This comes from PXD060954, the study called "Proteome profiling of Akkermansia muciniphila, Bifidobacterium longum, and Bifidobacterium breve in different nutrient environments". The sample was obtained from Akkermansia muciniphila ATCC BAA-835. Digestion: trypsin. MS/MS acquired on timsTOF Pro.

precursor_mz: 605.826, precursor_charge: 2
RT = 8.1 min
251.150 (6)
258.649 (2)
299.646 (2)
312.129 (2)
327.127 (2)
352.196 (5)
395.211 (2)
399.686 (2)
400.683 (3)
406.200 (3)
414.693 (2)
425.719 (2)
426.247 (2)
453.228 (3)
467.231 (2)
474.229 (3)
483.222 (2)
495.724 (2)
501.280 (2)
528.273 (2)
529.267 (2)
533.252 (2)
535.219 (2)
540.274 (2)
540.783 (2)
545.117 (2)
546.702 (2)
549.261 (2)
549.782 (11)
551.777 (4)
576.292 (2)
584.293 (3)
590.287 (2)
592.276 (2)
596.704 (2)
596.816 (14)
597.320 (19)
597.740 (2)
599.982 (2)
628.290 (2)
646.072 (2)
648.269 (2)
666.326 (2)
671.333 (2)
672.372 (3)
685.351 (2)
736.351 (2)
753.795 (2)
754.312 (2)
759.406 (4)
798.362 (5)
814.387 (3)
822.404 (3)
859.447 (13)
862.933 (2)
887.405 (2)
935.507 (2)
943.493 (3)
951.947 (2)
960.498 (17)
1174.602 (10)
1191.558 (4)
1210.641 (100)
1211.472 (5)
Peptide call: IHTTSGPQIEK [almost certain]
Modifications: none
Chemical formula: C52H87N15O18
Monoisotopic mass: 1209.6354 Da
Bonds covered: 4 of 10
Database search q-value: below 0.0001
Protein: Holliday junction branch migration complex subunit RuvB (ruvB, B2UPI9)
Protein's organism: Akkermansia muciniphila
Stretches of unproven order: I1-H2, T4-S5, G6-Q8, I9-K11
Fragment assignments:
m/z 251.150: b2
m/z 352.196: b3
m/z 540.274: b5
m/z 596.816: precursor-H2O++
m/z 597.320: precursor-H2O++ 13C
m/z 822.404: b8
m/z 859.447: y8
m/z 960.498: y9
m/z 1210.641: precursor